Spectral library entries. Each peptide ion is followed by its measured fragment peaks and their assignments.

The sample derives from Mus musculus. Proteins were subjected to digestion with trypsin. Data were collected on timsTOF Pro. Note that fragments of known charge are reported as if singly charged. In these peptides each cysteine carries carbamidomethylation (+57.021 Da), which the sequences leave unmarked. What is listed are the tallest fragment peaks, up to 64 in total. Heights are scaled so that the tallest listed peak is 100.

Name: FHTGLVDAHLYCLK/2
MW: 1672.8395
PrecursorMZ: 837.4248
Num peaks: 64
213.1133 3
257.1371 3 a(2)
261.1255 2
261.1968 2
268.1060 4
285.1324 4 b(2)
368.1679 3 b(3)-H2O
386.1801 4 b(3)
416.2071 3
426.1947 2
451.1917 2
475.7397 2
537.7777 2
546.7897 2
550.2595 2
555.2790 2
556.2875 6 b(5)
581.8474 2
583.2857 2 y(4)
601.3406 2
620.2979 2
624.3198 2
650.3757 4
653.8187 2
655.3515 5 b(6)
678.3689 2
687.3337 2
694.3541 4
699.3229 3
708.3326 2
719.3705 2
725.3463 2
770.3846 3 b(7)
803.4069 3
806.4086 2
819.9009 3
822.4445 2
834.1395 2
841.4162 3 b(8)
904.0071 2
904.4758 3 y(7)
913.9195 2
916.8098 2
936.4499 3
944.5133 2
960.4656 2 b(9)-H2O
978.4902 3 b(9)
1007.4242 2
1008.9539 2
1019.5012 3 y(8)
1237.5726 2
1237.6556 2
1243.5782 2
1289.6711 2
1299.6970 3
1323.6543 3
1370.6497 4
1389.7206 5 y(12)
1508.7720 4 y(13)-H2O
1526.7657 7 y(13)
1528.7454 2
1613.8075 3
1655.8397 25
1673.8390 100 precursor
Certainty: very strong

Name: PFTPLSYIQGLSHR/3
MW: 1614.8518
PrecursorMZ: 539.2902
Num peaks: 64
218.1371 6
245.1274 9 b(2)
280.1632 14
326.2447 6
328.1662 12 b(3)-H2O
346.1727 15 b(3)
381.2130 5
399.2013 14
443.2262 7 b(4)
483.2381 6
487.2329 5
495.2141 10
506.2654 7
506.9629 6
512.2941 13 y(4)
518.2618 7
528.3153 8
536.2871 8
560.9400 5
563.2865 5
569.3145 100 y(5)
579.8338 8
580.3074 9
593.7318 5
597.3423 6
615.2629 6
621.3275 6
625.3337 32 b(6)-H2O
644.3509 20
647.3723 5
661.3439 8
679.3560 11 y(6)-H2O
680.3472 29 y(6)-NH3
687.8795 6
697.3733 89 y(6)
699.3602 5
711.4321 6
757.0979 5
763.3754 7
769.3907 6
788.3954 9 b(7)-H2O
806.4062 36 b(7)
810.4552 22 y(7)
852.4984 5
913.4847 10
920.4861 6
924.3867 6
944.4991 8
973.5255 15 y(8)
979.4718 7
1058.5833 8
1060.5529 15 y(9)
1078.5587 31
1080.3217 8
1089.5562 6
1107.5870 5
1271.6852 43
1284.6718 14
1369.8254 13
1372.7382 18
1431.7982 6
1501.7924 6 y(13)-NH3
1518.8296 10
1620.8503 10
Certainty: very strong

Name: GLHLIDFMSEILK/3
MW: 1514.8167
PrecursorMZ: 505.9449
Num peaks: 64
217.0812 4 internal SE
233.1169 2
251.1503 5 internal LH
260.1965 3 y(2)
272.1853 2
279.1134 2 internal FM
308.1692 11 b(3)
312.1584 2
330.1131 2 internal MSE-H2O
330.1643 11 internal SEI
345.1662 4
346.1883 3
348.1209 4 internal MSE
369.7296 3
373.2785 10 y(3)
384.7237 4
393.2583 4 a(4)
399.2014 5
410.2193 8
421.2542 23 b(4)
427.2419 3
433.2103 3
442.2198 3
443.2451 5
479.2602 6 internal HLID
480.2866 2
484.3079 3 y(4)-H2O
499.2654 2
502.3228 6 y(4)
523.3054 7
531.2835 3
534.3386 16 b(5)
536.3380 2
558.3105 2
570.2630 4
582.2963 2
589.3541 100 y(5)
591.2825 2
628.4019 3
631.3466 6
636.3849 3
643.4125 3
649.3653 63 b(6)
656.3500 6
683.3510 20
688.3814 2
702.3873 2 y(6)-H2O
720.3922 39 y(6)
739.3812 4
751.4175 7
767.3834 5
768.4384 13 a(7)
778.4305 3 b(7)-H2O
779.4258 4
781.4530 2
796.4354 35 b(7)
835.4156 3
868.4648 2
883.4465 2
898.3572 2
899.4757 3
914.5672 2
1010.4843 11
1823.3547 3
Certainty: very strong

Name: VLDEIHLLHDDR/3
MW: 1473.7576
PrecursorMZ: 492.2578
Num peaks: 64
245.0759 7 internal DE
251.1483 8 internal IH
255.1432 6
273.1172 4 y(2)-NH3
290.1437 36 y(2)
324.1276 8
366.1788 3 internal LHD
380.1930 7 internal EIH
392.1980 9
405.1707 7 y(3)
426.2223 4
434.2066 5
437.2516 3
453.7317 8
467.2227 5
495.2154 23 internal DEIH
509.7733 10 y(8)^2
516.2897 26
525.2052 7 y(4)-NH3
540.2540 5
542.2301 44 y(4)
545.2874 4
549.3155 4
568.2468 24
579.3257 5
580.3066 15
608.3017 29
611.3127 7
616.3192 10
637.3105 5
638.2911 7 y(5)-NH3
652.3536 8
655.3137 82 y(5)
681.3349 20
693.4005 6
702.3718 12
715.3013 13
721.3878 25
725.3474 6
733.3611 6
749.3812 3
768.3970 100 y(6)
799.4232 4
816.4565 3
887.4818 4
888.4330 5 y(7)-NH3
902.4513 4
905.4556 69 y(7)
983.4874 7
1018.5401 7 y(8)
1019.5424 8
1068.5544 7
1088.4978 3
1090.6682 6
1129.5740 11 y(9)-H2O
1138.5967 5
1147.5779 21 y(9)
1244.5876 9 y(10)-H2O
1262.6104 89 y(10)
1355.6552 4
1375.6927 66 y(11)
1477.6924 4
1686.8270 4
1728.8428 4
Certainty: very strong

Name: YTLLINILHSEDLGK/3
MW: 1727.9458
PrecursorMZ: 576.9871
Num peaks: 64
228.1766 8
229.1393 9
237.1237 10 a(2)
317.2175 25 y(3)
341.2154 14 internal LIN
342.2038 11
360.1890 17 b(3)-H2O
361.2068 12
372.1645 8
378.2025 9 b(3)
393.6942 8
454.3006 11 internal LLIN
469.1649 11 internal HSED
471.2343 29
481.2377 8
545.2466 11
546.2299 9
555.3151 9
567.3857 12
596.3075 13
629.3037 32
639.2714 11
641.3393 23
648.3194 51 y(6)
713.3725 10
714.3907 9
715.3933 17
722.3696 9
725.4313 9
727.4443 11
742.3859 51
752.3658 9
753.3744 18
785.3762 51 y(7)
855.4721 25
898.4614 57 y(8)
927.5086 8
1011.5412 33 y(9)
1125.5898 62 y(10)
1136.5699 21
1137.5022 9
1152.6146 71
1154.5931 42
1164.5540 17
1221.6384 25 y(11)-NH3
1234.6505 12
1238.6666 86 y(11)
1249.6494 13
1302.6971 11
1317.7028 10
1351.7543 100 y(12)
1385.5881 10
1389.6766 9
1395.7100 10 b(12)-NH3
1435.8082 8
1437.6992 9
1453.8705 12
1454.8914 21
1464.8365 96 y(13)
1473.7382 8
1536.7769 15
1565.8929 47 y(14)
1734.0089 13
1789.9250 9
Certainty: very strong